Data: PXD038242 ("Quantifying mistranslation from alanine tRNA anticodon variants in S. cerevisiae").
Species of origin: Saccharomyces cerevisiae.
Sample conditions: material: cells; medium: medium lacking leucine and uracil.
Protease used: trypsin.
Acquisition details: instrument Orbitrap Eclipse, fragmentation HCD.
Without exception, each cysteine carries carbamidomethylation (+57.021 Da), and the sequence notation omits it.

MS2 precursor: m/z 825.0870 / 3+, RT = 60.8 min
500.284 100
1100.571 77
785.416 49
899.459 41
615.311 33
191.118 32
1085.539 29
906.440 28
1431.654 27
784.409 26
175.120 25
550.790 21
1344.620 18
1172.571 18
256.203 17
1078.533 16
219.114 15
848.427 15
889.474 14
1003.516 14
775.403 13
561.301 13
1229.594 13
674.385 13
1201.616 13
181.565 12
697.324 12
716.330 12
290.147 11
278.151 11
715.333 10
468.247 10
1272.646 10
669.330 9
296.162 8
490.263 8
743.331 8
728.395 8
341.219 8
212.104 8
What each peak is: y_1 = 175.120; internal-PN = 212.104; a_2 = 256.203; internal-PPT-H2O = 278.151; y_2 = 290.147; internal-PPT = 296.162; b_3 = 341.219; internal-PPTAT = 468.247; y_4 = 490.263; y_10^2 = 550.790; y_5 = 561.301; y_6 = 674.385; y_15-H2O^2 = 775.403; y_15^2 = 784.409; y_7-NH3 = 785.416; y_8 = 889.474; b_7 = 906.440; y_9 = 1003.516; y_10 = 1100.571
Best candidate: K[Acetyl]IGICYEPPTATPNSQLATVDR
Probability: 98%
Formula: C107H173N29O36S
Bond coverage: 10 of 21
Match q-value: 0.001
Order taken from the database: K1-G3, I4-E7, P8-T12, S15-Q16, T19-V20